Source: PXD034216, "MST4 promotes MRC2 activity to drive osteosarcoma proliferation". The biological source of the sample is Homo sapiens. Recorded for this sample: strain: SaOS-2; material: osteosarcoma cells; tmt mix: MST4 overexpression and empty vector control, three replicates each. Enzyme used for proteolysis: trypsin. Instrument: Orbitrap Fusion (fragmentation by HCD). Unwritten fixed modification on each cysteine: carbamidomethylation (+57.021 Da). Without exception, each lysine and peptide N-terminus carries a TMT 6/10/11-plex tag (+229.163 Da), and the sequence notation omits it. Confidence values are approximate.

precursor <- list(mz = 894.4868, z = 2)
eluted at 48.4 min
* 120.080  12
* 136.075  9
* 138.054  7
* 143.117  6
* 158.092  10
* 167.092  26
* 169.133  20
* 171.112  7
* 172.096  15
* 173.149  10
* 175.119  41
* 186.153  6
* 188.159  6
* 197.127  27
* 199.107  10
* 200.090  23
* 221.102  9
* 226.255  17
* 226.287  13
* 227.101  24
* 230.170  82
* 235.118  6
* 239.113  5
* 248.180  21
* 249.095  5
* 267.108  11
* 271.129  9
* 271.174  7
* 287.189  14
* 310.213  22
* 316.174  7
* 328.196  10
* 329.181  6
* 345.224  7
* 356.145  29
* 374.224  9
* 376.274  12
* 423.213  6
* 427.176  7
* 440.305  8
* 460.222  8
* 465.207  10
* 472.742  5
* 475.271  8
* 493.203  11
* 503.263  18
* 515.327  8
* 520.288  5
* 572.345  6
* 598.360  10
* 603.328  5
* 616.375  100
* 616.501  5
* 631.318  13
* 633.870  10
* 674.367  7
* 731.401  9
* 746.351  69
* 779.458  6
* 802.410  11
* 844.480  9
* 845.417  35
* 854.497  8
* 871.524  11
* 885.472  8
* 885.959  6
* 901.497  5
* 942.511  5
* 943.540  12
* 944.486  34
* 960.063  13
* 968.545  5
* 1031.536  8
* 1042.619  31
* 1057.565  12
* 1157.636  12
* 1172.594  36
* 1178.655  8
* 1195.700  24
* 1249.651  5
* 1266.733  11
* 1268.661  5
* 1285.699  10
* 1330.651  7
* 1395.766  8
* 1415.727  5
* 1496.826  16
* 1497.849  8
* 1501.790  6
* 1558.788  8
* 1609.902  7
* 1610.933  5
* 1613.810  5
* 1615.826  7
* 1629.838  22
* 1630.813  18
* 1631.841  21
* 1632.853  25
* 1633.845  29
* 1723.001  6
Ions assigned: 175.119: y1 +R, 345.224: y3 +GL, 515.327: y5 +GL, 616.375: y6 +T, 731.401: y7 +D, 844.480: y8 +I, 943.540: y9 +V, 1042.619: y10 +V, 1157.636: y11 +D, 1285.699: y12 +Q, 1501.790: y14 +SE, 287.189: b1 +G, 374.224: b2 +S, 503.263: b3 +E, 631.318: b4 +Q, 746.351: b5 +D, 845.417: b6 +V, 944.486: b7 +V, 1057.565: b8 +I, 1172.594: b9 +D, 1330.651: b11 +TG, 158.092: y1-NH3, 271.174: y2-NH3, 328.196: y3-NH3, 598.360: y6-H2O, 1268.661: y12-NH3, 475.271: a3, 603.328: a4, 885.472: parent-H2O++, 885.959: parent-NH3++, 329.181: int(TGLG), 230.170: intact tag
ID: GSEQDVVIDTGLGLR
Est. probability: 99%
Theoretical neutral mass: 1786.9628 Da
Precursor mass error: -2.1 ppm
Intensity explained: 46%
Bond coverage: 13 of 14
Protein match: Acyl-coenzyme A thioesterase MBLAC2 (MBLAC2, Q68D91)
Location: 37-51
Measured neutral mass: 1786.959 Da
Order taken from the database: G13-L14